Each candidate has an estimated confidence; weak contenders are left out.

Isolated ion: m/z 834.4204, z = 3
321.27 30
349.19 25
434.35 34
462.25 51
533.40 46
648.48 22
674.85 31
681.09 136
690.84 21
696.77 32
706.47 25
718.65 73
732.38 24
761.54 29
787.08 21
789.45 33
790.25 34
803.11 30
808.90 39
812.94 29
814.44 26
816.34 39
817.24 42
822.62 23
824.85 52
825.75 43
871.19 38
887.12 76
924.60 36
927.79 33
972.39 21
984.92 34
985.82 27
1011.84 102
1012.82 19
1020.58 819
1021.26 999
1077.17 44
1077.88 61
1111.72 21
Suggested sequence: SGGFIPGIRPGQHSADYIDAVTSR
Assignment confidence: 99%
Mods: none | Share of listed intensity explained: 44% | Cleavages seen: 7 of 23 | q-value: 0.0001 | Stretches of unproven order: S1-F4, I5-I8, P10-D16, A20-R24
Annotated peaks: 1020.58: y19++ or b20++ | 681.09: y19+++ or b20+++ | 1011.84: b20-H2O++ or y19-H2O++ | 887.12: y16++ | 533.40: y5+ | 1077.17: y20++ | 808.90: y15++ | 871.19: b17++ | 924.60: y8+ | 789.45: b16++ | 927.79: b18++ | 761.54: y7+ | 349.19: b4+

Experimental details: Species in the dataset: Bathymodiolus thermophilus and Bathymodiolus azoricus. Conditions of this sample: material: gill tissue. Digestion was done with trypsin. Expect fragment mass errors of up to 0.5 m/z.